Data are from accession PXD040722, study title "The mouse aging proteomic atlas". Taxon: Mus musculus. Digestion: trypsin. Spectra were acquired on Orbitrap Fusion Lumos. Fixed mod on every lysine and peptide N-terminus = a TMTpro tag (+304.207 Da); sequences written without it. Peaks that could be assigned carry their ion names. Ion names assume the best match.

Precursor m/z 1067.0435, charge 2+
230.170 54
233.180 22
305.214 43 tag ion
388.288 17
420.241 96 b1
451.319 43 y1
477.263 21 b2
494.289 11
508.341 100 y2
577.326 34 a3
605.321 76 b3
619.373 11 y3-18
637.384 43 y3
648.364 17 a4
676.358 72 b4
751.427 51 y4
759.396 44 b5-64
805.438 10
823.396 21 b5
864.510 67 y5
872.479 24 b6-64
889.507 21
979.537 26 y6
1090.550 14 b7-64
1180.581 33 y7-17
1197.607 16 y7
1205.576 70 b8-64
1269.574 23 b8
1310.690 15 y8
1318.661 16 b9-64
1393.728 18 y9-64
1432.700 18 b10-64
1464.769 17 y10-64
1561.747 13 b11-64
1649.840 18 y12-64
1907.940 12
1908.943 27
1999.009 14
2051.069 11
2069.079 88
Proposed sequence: DGQAM[+15.9949]LW[+31.9898]DLNEGK, probability 90%
Mods: oxidation on M5 and dioxidation on W7; Theoretical neutral mass: 2132.0705 Da; Precursor error: +0.9 ppm; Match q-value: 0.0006; Precursor neutral mass: 2132.072 Da